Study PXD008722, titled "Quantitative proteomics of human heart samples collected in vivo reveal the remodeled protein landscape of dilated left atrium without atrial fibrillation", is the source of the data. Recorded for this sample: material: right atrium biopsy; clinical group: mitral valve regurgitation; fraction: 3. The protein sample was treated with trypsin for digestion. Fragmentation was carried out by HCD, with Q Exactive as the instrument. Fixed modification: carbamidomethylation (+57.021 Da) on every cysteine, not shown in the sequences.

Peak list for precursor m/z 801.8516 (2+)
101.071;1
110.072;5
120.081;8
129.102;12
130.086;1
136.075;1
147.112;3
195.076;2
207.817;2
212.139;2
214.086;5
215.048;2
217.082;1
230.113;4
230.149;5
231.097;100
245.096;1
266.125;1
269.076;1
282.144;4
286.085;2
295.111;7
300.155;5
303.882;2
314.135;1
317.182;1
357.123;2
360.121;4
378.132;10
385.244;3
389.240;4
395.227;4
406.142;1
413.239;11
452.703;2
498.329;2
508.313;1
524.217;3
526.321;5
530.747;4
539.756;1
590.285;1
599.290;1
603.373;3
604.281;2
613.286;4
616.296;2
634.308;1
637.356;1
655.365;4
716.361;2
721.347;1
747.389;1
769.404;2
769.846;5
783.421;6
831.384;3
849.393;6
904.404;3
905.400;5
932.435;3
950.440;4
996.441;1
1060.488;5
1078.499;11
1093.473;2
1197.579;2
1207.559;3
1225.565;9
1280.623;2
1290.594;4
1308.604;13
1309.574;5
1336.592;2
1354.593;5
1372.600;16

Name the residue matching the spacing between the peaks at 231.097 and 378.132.
The two peaks differ by 147.035; this matches methionine (M) with oxidation, residue mass 147.035.

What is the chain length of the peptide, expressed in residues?
15 residues in total.

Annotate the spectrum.
y2 +PD 231.097; y3 +M(+15.99) 378.132; b2 +TK 230.149; b3 +S 317.182; b6 +EST 634.308; b9 +SGA 849.393; b10 +T 950.440; b11 +Q 1078.499; b11²⁺ 539.756; b12 +F 1225.565; b12²⁺ 613.286; b13 +M(+15.99) 1372.600; y3-CH4SO 314.135; y3-H2O 360.121; y9-CH4SO 905.400; y11-CH4SO 1093.473; b2-H2O 212.139; b3-NH3 300.155; b6-H2O 616.296; b9-H2O 831.384; b10-H2O 932.435; b11-H2O 1060.488; b11-H2O²⁺ 530.747; b12-H2O 1207.559; b12-H2O²⁺ 604.281; b13-CH4SO 1308.604; b13-H2O 1354.593; a12 1197.579; prec-CH4SO²⁺ 769.846; SE internal 217.082; TQ internal 230.113; M(+15.99)P internal 245.096; FM(+15.99) internal 295.111; TQFM(+15.99) internal 524.217; Q immonium 101.071; F immonium 120.081

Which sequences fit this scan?
TKSESTSGATQFM(+15.99)PD
Confidence: 0.99